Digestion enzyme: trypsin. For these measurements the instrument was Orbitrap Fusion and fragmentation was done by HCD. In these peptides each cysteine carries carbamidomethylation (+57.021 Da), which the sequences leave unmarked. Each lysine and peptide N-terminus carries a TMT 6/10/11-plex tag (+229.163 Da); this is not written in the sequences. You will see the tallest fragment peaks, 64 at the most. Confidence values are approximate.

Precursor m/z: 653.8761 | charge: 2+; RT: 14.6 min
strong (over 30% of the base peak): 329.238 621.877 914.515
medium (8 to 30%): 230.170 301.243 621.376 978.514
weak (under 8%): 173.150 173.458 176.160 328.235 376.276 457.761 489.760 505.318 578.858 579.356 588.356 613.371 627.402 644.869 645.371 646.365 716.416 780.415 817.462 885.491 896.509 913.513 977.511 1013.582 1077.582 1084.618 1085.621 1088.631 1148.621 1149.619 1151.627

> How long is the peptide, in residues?
It has 7 residues.

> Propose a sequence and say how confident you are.
VPTQM[Oxidation]EK
Reliability: firm, 98%

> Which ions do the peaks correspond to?
| m/z | ion |
|---|---|
| 376.276 | y_1+ |
| 505.318 | y_2+ |
| 780.415 | y_4+ |
| 978.514 | y_6+ |
| 489.760 | y_6++ |
| 329.238 | b_1+ |
| 588.356 | y_3-CH4SO+ |
| 716.416 | y_4-CH4SO+ |
| 817.462 | y_5-CH4SO+ |
| 914.515 | y_6-CH4SO+ |
| 457.761 | y_6-CH4SO++ |
| 301.243 | a_1+ |
| 621.877 | prec-CH4SO++ |
| 644.869 | prec-H2O++ |
| 230.170 | whole tag |
| 645.371 | prec-H2O++ 13C |

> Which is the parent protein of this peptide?
Calcium-binding tyrosine phosphorylation-regulated protein (CABYR, O75952), residues 95 to 101.